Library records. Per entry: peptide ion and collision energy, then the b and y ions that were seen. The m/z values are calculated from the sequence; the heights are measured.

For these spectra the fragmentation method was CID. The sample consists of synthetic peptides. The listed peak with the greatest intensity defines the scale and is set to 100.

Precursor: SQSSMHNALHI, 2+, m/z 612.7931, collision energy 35
216.098 10 b2
269.161 14 y2
284.166 1 y5^2
303.130 3 b3
352.696 1 y6^2
382.245 4 y3
390.162 8 b4
418.216 1 y7^2
422.174 2 b8^2
453.282 5 y4
505.248 24 y9^2
521.202 7 b5
547.246 100 b10^2
567.325 15 y5
569.277 8 y10^2
658.261 5 b6
704.384 17 y6
772.304 4 b7
835.424 6 y7
843.341 5 b8
922.456 7 y8
956.425 29 b9
1009.488 15 y9
1093.484 6 b10
1137.547 1 y10

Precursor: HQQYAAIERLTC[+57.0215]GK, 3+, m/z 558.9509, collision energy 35
204.134 3 y2
233.110 1 y4^2
266.125 10 b2
279.127 2 b4^2
289.652 1 y5^2
314.646 3 b5^2
350.164 1 b6^2
364.165 3 y3
367.703 9 y6^2
394.183 3 b3
406.706 1 b7^2
432.224 2 y7^2
465.213 5 y4
471.227 1 b8^2
488.766 25 y8^2
524.284 6 y9^2
549.278 9 b9^2
578.297 3 y5
605.820 4 b10^2
628.284 2 b5
641.335 27 y11^2
656.344 8 b11^2
699.321 9 b6
705.364 88 y12^2
734.398 3 y6
736.359 10 b12^2
764.870 13 b13^2
769.393 100 y13^2
812.405 3 b7
863.440 6 y7
941.448 3 b8
976.524 3 y8
1047.562 4 y9
1097.549 1 b9
1118.599 2 y10
1281.662 2 y11

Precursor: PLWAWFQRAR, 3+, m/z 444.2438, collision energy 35
175.119 1 y1
211.144 5 b2
246.156 1 y2
265.662 1 y4^2
339.196 1 y5^2
397.223 1 b3
402.257 1 y3
432.235 5 y6^2
467.754 11 y7^2
468.261 11 b4
530.316 1 y4
543.288 1 b8^2
560.794 100 y8^2
578.806 1 b9^2
617.336 19 y9^2
654.340 1 b5
677.384 1 y5
801.408 1 b6
929.467 1 b7

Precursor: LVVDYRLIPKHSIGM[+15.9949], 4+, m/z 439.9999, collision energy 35
166.053 1 y1
213.160 7 b2
223.075 1 y2
230.120 1 y6^3
300.165 1 y8^3
312.228 1 b3
336.159 1 y3
337.860 1 y9^3
373.713 1 b6^2
389.894 1 y10^3
393.202 1 y7^2
423.191 5 y4
427.255 9 b4
430.255 1 b7^2
444.248 4 y11^3
445.603 1 b11^3
482.590 2 y12^3
486.797 1 b8^2
506.286 1 y9^2
512.308 1 b13^3
515.613 100 y13^3
531.315 1 b14^3
535.324 1 b9^2
548.636 17 y14^3
560.250 1 y5
584.337 1 y10^2
665.869 1 y11^2
667.901 1 b11^2
688.345 1 y6
711.417 1 b12^2
723.382 1 y12^2
746.420 1 b6
772.916 1 y13^2
785.397 1 y7
796.470 1 b14^2
822.451 1 y14^2
859.504 1 b7
972.588 1 b8

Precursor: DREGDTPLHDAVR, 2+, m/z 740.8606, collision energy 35
272.135 2 b2
274.187 1 y2
345.224 26 y3
386.167 1 b7^2
401.178 2 b3
404.227 1 y7^2
454.751 1 y8^2
458.199 17 b4
460.251 4 y4
511.239 2 b9^2
512.265 1 y9^2
568.752 6 b10^2
573.226 83 b5
597.310 3 y5
604.271 7 b11^2
605.297 1 y11^2
653.805 3 b12^2
674.274 11 b6
683.347 100 y12^2
710.394 13 y6
771.327 1 b7
807.447 8 y7
884.411 4 b8
908.495 87 y8
1021.470 8 b9
1023.522 2 y9
1080.543 6 y10
1136.497 28 b10
1207.534 1 b11
1209.586 4 y11
1306.602 5 b12

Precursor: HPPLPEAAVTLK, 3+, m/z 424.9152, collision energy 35
147.113 1 y1
181.126 1 y3^2
223.132 2 b4^2
235.119 3 b2
260.197 3 y2
266.179 4 y5^2
271.658 18 b5^2
301.697 13 y6^2
332.172 4 b3
336.179 23 b6^2
361.245 11 y3
371.698 33 b7^2
407.216 51 b8^2
414.745 100 y8^2
445.256 73 b4
456.751 7 b9^2
460.313 20 y4
471.287 1 y9^2
507.274 2 b10^2
531.350 27 y5
563.816 2 b11^2
568.340 3 y11^2
602.387 35 y6
671.351 17 b6
731.430 7 y7
742.388 4 b7
813.425 3 b8
828.483 3 y8
941.567 1 y9

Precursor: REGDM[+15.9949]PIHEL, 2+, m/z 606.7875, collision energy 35
261.145 2 y2
286.151 1 b2
303.121 1 b5^2
304.674 1 y5^2
343.172 1 b3
351.647 2 b6^2
378.191 1 y6^2
398.203 22 y3
408.189 4 b7^2
458.199 49 b4
464.216 1 y8^2
476.719 60 b8^2
511.287 1 y4
528.737 1 y9^2
541.240 100 b9^2
608.340 1 y5
702.288 1 b6
755.376 20 y6
815.372 40 b7
870.403 1 y7
927.424 1 y8
952.431 8 b8
1056.467 1 y9
1081.473 1 b9

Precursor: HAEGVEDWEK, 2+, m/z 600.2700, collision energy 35
209.103 37 b2
276.155 4 y2
338.146 8 b3
395.167 2 b4
403.190 1 y6^2
462.235 55 y3
494.236 17 b5
496.222 1 y8^2
527.217 1 b9^2
577.262 21 y4
623.278 16 b6
706.304 16 y5
738.305 60 b7
805.373 6 y6
862.394 58 y7
924.385 21 b8
991.437 100 y8
1053.427 34 b9
1062.474 53 y9

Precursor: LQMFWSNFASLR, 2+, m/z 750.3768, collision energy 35
242.150 24 b2
288.203 5 y2
354.195 1 y6^2
373.190 21 b3
375.235 29 y3
446.272 23 y4
490.751 3 y8^2
520.259 14 b4
564.285 1 y9^2
593.341 17 y5
629.805 16 y10^2
693.835 8 y11^2
706.338 33 b5
707.383 28 y6
793.370 8 b6
794.416 83 y7
907.413 3 b7
980.495 93 y8
1054.481 9 b8
1125.519 15 b9
1127.563 60 y9
1212.551 5 b10
1258.604 100 y10
1325.635 7 b11
1386.662 1 y11

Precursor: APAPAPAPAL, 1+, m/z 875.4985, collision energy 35
240.134 1 b3
300.192 34 y3
337.187 29 b4
371.229 2 y4
408.224 34 b5
468.282 74 y5
505.277 11 b6
539.319 4 y6
576.314 63 b7
636.372 100 y7
673.367 3 b8
707.409 27 y8
744.404 28 b9
804.461 7 y9

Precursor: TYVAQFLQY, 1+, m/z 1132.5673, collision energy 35
364.187 3 b3
423.224 1 y3
563.282 9 b5
570.292 8 y4
698.351 14 y5
710.351 43 b6
769.388 17 y6
823.435 78 b7
868.456 11 y7
951.493 100 b8
1031.520 1 y8